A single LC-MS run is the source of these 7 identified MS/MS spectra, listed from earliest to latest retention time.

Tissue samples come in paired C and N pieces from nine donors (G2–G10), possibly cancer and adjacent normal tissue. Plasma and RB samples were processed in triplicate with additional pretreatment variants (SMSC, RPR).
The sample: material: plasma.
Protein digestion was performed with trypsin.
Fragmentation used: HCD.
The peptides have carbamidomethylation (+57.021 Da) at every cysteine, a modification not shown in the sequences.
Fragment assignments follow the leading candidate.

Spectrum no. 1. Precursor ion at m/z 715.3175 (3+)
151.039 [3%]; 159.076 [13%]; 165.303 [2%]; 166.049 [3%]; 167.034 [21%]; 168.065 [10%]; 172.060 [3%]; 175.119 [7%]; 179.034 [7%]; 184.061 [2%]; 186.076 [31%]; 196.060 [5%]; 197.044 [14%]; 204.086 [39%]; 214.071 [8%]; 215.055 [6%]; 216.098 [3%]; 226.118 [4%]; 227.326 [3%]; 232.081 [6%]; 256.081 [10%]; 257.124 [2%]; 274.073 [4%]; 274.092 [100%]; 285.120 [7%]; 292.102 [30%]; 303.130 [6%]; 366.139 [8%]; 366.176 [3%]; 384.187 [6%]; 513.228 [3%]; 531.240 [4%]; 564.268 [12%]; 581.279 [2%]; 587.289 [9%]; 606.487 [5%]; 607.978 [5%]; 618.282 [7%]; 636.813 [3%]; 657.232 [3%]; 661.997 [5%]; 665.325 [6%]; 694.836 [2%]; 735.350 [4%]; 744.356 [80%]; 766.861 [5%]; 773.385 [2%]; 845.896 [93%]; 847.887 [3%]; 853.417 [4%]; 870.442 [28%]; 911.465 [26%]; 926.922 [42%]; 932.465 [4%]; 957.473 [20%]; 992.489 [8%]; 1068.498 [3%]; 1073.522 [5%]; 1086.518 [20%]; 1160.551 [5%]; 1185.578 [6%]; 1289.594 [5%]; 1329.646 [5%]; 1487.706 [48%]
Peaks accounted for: y1 = 175.12; y5 = 587.29; y7 = 773.39; y8 = 870.44; y9 = 957.47; y10 = 1086.52; y11 = 1185.58; y12^2 = 636.81; y13 = 1329.65; y13^2 = 665.33; b2 = 159.08; b3 = 216.10; b4 = 303.13; b6 = 531.24; y8-17 = 853.42; y10-18 = 1068.50; b4-18 = 285.12; b5-18 = 384.19; b6-18 = 513.23; oxonium HexNAc-2H2O = 168.07; oxonium HexNAc-H2O = 186.08; oxonium HexNAc = 204.09; oxonium NeuAc-H2O = 274.09; oxonium NeuAc = 292.10; oxonium HexHexNAc = 366.14; Y1^3 = 564.27; oxonium HexHexNAcNeuAc = 657.23; Y0^2 = 744.36; Y1^2 = 845.90; Y0 = 1487.71
Putative IDs:
1. SAGSVESPSVSSTHR plus O-linked sugar of composition HexNAc1Hex1NeuAc1 (+656.228 Da), site not determined: fairly high, 90%

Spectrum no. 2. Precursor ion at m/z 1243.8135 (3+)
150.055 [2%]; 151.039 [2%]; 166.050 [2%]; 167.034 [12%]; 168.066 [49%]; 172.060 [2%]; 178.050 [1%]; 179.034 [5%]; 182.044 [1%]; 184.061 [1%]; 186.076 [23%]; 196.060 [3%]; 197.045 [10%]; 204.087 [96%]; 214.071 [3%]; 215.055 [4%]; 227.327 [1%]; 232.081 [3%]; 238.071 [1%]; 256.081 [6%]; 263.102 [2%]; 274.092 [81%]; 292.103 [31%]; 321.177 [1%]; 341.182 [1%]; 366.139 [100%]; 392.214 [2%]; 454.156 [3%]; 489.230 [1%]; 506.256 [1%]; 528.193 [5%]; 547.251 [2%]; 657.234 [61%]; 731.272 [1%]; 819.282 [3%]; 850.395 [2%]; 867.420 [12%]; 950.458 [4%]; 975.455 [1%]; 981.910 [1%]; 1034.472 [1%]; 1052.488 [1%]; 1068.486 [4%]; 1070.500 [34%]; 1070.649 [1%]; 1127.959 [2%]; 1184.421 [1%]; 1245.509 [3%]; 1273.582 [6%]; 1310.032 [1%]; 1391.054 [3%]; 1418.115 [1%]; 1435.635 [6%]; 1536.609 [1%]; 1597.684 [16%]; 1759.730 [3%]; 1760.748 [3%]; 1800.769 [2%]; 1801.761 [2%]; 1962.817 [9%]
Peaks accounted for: y3 = 321.18; y4 = 392.21; y5 = 506.26; b2 = 263.10; b5 = 547.25; y5-17 = 489.23; oxonium HexNAc-2H2O = 168.07; oxonium HexNAc-H2O = 186.08; oxonium HexNAc = 204.09; oxonium NeuAc-H2O = 274.09; oxonium NeuAc = 292.10; oxonium HexHexNAc = 366.14; oxonium Hex2HexNAc = 528.19; oxonium HexHexNAcNeuAc = 657.23; Y0 = 867.42; Y1 = 1070.50; Y2 = 1273.58; Y3 = 1435.64; Y4 = 1597.68; Y5 = 1759.73; Y5 13C = 1760.75
Putative IDs:
1. DFVN(HexNAc5Hex6NeuAc3)ASSK at M+1: fairly high, 90%
Calculated monoisotopic mass: 3727.4135 Da

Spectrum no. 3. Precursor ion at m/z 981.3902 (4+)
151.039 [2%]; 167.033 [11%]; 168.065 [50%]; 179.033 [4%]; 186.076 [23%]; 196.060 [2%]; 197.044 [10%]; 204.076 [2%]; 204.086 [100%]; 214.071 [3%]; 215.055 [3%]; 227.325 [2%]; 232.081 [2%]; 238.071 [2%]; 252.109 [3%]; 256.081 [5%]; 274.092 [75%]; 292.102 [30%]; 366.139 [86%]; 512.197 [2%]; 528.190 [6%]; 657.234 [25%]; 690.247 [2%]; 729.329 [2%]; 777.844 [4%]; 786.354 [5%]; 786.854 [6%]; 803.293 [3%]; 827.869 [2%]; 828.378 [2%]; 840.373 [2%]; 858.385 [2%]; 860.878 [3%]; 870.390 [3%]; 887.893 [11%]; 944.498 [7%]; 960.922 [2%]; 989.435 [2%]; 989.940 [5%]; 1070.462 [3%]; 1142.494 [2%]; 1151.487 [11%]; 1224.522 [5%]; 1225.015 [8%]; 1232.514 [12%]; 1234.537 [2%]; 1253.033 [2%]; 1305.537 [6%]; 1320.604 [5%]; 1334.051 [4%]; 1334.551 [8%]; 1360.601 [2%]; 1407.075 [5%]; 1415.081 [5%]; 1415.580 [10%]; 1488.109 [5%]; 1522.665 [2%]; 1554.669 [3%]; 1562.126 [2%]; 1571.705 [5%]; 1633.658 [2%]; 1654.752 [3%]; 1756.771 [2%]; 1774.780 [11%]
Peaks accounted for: y8 = 944.50; y11 = 1320.60; y12^2 = 729.33; b2 = 252.11; oxonium HexNAc-2H2O = 168.07; oxonium HexNAc-H2O = 186.08; oxonium HexNAc = 204.09; oxonium NeuAc-H2O = 274.09; oxonium NeuAc = 292.10; oxonium HexHexNAc = 366.14; oxonium HexHexNAcFuc = 512.20; oxonium Hex2HexNAc = 528.19; oxonium HexHexNAcNeuAc = 657.23; Y0^2 = 786.35; Y1^2 = 887.89; Y1+Fuc^2 = 960.92; Y2^2 = 989.44; Y3^2 = 1070.46; Y4^2 = 1151.49; Y5^2 = 1232.51; Y0 = 1571.71; Y1 = 1774.78; Y0^2 13C = 786.85
Putative IDs:
1. N(HexNAc4Hex5Fuc1NeuAc2)HSCEPCQTLAVR: fairly high, 90%
Calculated monoisotopic mass: 3921.5284 Da | Mass error: +0.8 ppm

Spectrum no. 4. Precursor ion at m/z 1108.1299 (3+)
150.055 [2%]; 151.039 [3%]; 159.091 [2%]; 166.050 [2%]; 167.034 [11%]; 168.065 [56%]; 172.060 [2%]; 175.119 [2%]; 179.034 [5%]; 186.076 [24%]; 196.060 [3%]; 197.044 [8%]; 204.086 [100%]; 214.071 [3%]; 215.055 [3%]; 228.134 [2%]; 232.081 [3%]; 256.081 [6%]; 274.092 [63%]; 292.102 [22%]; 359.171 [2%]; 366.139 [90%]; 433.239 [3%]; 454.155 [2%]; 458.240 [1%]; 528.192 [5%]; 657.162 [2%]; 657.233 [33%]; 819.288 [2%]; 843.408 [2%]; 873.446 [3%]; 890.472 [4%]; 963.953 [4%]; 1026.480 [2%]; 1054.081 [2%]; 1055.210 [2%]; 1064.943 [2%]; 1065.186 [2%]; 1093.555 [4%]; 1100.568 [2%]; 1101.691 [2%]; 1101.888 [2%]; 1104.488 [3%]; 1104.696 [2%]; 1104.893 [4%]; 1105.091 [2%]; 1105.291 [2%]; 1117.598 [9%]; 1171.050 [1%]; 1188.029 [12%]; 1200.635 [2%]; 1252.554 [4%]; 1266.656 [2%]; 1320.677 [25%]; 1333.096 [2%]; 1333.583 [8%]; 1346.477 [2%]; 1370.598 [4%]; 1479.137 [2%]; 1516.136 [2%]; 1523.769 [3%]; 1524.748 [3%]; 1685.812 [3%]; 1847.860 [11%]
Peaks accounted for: y4 = 433.24; y8 = 890.47; b2 = 228.13; y8-17 = 873.45; oxonium HexNAc-2H2O = 168.07; oxonium HexNAc-H2O = 186.08; oxonium HexNAc = 204.09; oxonium NeuAc-H2O = 274.09; oxonium NeuAc = 292.10; oxonium HexHexNAc = 366.14; oxonium Hex2HexNAc = 528.19; oxonium HexHexNAcNeuAc = 657.23; Y3^2 = 843.41; Y0 = 1117.60; Y1 = 1320.68; Y2 = 1523.77; Y3 = 1685.81; Y4 = 1847.86; int PFN = 359.17; int PFNV = 458.24
Putative IDs:
1. VQPFN(HexNAc4Hex5NeuAc2)VTQGK: fairly high, 90%
Calculated monoisotopic mass: 3321.3652 Da | Mass error: +0.8 ppm

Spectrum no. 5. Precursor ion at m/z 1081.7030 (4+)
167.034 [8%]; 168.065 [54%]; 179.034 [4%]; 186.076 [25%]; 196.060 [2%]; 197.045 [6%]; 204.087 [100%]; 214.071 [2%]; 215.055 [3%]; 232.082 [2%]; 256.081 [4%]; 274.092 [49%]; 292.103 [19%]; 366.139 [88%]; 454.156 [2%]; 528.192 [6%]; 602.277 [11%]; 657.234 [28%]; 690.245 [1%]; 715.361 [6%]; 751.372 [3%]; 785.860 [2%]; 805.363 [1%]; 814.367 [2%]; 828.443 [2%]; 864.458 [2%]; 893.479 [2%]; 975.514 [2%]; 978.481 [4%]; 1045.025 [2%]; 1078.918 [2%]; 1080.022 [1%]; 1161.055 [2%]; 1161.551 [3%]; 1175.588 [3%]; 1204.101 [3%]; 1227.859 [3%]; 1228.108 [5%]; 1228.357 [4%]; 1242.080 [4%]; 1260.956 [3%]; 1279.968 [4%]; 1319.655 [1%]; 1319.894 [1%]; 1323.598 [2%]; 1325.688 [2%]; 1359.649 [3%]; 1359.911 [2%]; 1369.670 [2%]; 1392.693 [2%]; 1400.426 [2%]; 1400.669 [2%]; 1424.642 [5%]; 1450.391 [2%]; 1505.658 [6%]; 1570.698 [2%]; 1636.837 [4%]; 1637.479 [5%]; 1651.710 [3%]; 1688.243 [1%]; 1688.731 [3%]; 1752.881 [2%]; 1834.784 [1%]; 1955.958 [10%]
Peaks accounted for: y5 = 602.28; y6 = 715.36; y7 = 828.44; y8 = 975.51; oxonium HexNAc-2H2O = 168.07; oxonium HexNAc-H2O = 186.08; oxonium HexNAc = 204.09; oxonium NeuAc-H2O = 274.09; oxonium NeuAc = 292.10; oxonium HexHexNAc = 366.14; oxonium Hex2HexNAc = 528.19; oxonium HexHexNAcNeuAc = 657.23; Y1^2 = 978.48; Y2^2 = 1080.02; Y3^2 = 1161.06; Y4^2 = 1242.08; Y0 = 1752.88; Y1 = 1955.96; Y3^2 13C = 1161.55
Putative IDs:
1. YTGN(HexNAc5Hex6NeuAc2)ASALFILPDQDK at M+1: fairly high, 90%
Calculated monoisotopic mass: 4321.7777 Da

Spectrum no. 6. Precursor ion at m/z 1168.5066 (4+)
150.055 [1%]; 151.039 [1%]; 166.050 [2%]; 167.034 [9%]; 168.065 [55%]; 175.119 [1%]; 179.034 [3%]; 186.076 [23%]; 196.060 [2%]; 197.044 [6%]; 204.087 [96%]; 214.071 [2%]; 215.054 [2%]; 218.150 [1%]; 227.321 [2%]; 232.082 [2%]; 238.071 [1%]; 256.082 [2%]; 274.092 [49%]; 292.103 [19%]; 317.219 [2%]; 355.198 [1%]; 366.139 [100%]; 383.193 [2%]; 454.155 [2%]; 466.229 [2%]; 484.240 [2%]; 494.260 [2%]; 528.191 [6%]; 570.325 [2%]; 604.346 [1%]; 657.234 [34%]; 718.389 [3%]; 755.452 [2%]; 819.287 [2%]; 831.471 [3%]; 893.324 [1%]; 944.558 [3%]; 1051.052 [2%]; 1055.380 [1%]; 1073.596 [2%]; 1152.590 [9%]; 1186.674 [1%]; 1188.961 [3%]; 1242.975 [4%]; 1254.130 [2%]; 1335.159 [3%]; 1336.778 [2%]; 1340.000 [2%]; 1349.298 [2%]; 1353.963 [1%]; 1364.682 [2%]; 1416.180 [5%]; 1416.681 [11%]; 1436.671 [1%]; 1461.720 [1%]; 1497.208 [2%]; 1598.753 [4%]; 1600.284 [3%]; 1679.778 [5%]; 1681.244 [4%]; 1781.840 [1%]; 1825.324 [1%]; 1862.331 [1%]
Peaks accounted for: y2 = 218.15; y3 = 317.22; y5 = 604.35; y6 = 718.39; y7 = 831.47; y8 = 944.56; y9 = 1073.60; y10 = 1186.67; oxonium HexNAc-2H2O = 168.07; oxonium HexNAc-H2O = 186.08; oxonium HexNAc = 204.09; oxonium NeuAc-H2O = 274.09; oxonium NeuAc = 292.10; oxonium HexHexNAc = 366.14; oxonium Hex2HexNAc = 528.19; oxonium HexHexNAcNeuAc = 657.23; Y0^2 = 1051.05; Y1^2 = 1152.59; Y2^2 = 1254.13; Y3^2 = 1335.16; Y4^2 = 1416.18; Y5^2 = 1497.21; Y4^2 13C = 1416.68
Putative IDs:
1. VLSN(HexNAc5Hex6NeuAc2)NSDANLELINTWVAK: fairly high, 90%
Calculated monoisotopic mass: 4669.9898 Da | Mass error: +1.6 ppm

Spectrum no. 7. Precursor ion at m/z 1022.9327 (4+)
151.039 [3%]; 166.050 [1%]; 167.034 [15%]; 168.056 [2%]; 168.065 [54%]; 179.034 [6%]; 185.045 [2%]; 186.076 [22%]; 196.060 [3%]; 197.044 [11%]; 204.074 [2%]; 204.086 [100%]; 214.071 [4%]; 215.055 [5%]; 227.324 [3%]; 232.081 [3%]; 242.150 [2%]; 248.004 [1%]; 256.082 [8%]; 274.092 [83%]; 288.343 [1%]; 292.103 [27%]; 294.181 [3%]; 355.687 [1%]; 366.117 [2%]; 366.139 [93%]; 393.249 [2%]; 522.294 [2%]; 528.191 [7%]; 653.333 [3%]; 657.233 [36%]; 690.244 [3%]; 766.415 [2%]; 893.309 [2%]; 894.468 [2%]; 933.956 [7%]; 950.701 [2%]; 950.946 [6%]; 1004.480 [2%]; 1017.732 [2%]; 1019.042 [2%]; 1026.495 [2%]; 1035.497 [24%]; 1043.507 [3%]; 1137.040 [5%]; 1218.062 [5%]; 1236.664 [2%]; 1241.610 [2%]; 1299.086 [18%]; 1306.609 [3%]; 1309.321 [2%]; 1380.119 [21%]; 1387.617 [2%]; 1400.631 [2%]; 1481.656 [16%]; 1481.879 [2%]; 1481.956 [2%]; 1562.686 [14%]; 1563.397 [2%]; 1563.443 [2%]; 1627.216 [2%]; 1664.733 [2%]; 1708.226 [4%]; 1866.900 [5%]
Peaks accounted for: y2 = 294.18; y3 = 393.25; y4 = 522.29; y5 = 653.33; y6 = 766.42; y7 = 894.47; y10 = 1236.66; b3 = 242.15; oxonium HexNAc-2H2O = 168.07; oxonium HexNAc-H2O = 186.08; oxonium HexNAc = 204.09; oxonium NeuAc-H2O = 274.09; oxonium NeuAc = 292.10; oxonium HexHexNAc = 366.14; oxonium Hex2HexNAc = 528.19; oxonium HexHexNAcNeuAc = 657.23; Y0^2 = 933.96; Y1^2 = 1035.50; Y2^2 = 1137.04; Y3^2 = 1218.06; Y4^2 = 1299.09; Y5^2 = 1380.12; Y0 = 1866.90
Putative IDs:
1. LGACNDTLQQLMEVFK plus an N-glycan near 2222 Da; its composition is open: fairly high, 90%